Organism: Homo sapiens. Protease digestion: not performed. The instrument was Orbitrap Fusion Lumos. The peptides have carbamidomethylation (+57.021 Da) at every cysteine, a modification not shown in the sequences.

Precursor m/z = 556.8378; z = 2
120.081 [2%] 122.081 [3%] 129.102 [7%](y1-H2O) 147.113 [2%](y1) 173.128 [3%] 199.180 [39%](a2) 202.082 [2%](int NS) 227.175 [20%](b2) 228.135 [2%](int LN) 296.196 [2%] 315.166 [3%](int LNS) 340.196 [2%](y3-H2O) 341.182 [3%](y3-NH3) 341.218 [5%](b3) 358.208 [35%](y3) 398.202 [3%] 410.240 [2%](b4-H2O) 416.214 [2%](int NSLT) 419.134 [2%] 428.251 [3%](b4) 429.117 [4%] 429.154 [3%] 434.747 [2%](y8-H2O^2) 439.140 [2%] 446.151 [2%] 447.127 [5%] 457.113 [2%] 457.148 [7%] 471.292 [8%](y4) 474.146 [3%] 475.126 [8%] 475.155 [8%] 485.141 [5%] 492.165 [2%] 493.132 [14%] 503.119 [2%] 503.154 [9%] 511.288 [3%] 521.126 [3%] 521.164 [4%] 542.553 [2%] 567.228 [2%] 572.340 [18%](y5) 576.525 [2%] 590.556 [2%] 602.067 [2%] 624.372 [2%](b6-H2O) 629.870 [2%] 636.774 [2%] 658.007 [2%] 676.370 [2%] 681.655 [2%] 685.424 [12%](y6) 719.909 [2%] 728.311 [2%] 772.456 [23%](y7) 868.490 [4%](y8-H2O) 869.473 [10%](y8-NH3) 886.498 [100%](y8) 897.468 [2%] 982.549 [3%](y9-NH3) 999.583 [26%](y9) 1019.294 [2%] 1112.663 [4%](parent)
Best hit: ILNSLTLPNK
Reliability: secure
Elemental formula: C50H89N13O15 | Mass error: +0.8 ppm | Intensity explained: 73% | Bonds covered: 8 of 9 | Measured neutral mass: 1111.661 Da | Residues whose order the peaks leave open: P8-N9